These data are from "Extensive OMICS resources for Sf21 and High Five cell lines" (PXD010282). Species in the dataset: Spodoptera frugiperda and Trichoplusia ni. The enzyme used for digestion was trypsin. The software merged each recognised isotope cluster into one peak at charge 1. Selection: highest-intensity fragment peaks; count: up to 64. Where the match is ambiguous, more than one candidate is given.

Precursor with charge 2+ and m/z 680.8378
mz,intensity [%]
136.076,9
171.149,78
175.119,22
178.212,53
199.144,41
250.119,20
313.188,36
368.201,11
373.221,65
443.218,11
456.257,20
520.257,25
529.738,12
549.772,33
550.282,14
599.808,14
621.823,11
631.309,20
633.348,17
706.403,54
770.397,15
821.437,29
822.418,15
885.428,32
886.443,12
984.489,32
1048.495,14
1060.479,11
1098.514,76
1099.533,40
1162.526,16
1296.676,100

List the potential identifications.
* VVNYN[Deamidated]HLM[Oxidation]PTR - secure

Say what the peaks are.
175.12,y1 +R
373.22,y3 +PT
520.26,y4 +M[Oxidation]
633.35,y5 +L
770.40,y6 +H
885.43,y7 +N[Deamidated]
443.22,y7++
1048.50,y8 +Y
1162.53,y9 +N
631.31,y10++ +V
199.14,b2 +VV
313.19,b3 +N
456.26,y4-CH4SO
706.40,y6-CH4SO
984.49,y8-CH4SO
171.15,a2
136.08,immonium Y

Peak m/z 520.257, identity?
Ion y4 is the peak at m/z 520.257: the last 4 residues (MPTR), charge 1+.

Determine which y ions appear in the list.
y1, y3, y4, y5, y6, y7, y8, y9 and y10.

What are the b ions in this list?
b2 and b3.

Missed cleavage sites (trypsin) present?
Zero missed sites.